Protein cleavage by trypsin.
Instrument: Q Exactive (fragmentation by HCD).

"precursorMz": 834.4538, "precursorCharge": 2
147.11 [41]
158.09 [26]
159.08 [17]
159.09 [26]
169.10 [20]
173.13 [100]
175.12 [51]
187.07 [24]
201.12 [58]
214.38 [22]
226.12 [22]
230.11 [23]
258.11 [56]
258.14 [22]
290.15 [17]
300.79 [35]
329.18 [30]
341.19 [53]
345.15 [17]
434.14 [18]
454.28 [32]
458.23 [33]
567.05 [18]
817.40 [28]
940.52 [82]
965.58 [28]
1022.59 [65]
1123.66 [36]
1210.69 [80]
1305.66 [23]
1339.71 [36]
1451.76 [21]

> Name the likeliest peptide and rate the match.
  SIQESTGGIIEVLH[Carbamidomethyl]K | fairly confident

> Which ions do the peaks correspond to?
147.11 (y1), 341.19 (y2), 454.28 (y3), 965.58 (y8), 1022.59 (y9), 1123.66 (y10), 1210.69 (y11), 1339.71 (y12), 201.12 (b2), 329.18 (b3), 458.23 (b4), 173.13 (a2), 159.08 (internal-TG), 230.11 (internal-QE-CO), 258.11 (internal-QE)

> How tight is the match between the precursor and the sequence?
m/z (calc) = 834.4518; error = +2.4 ppm.

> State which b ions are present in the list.
b2, b3 and b4.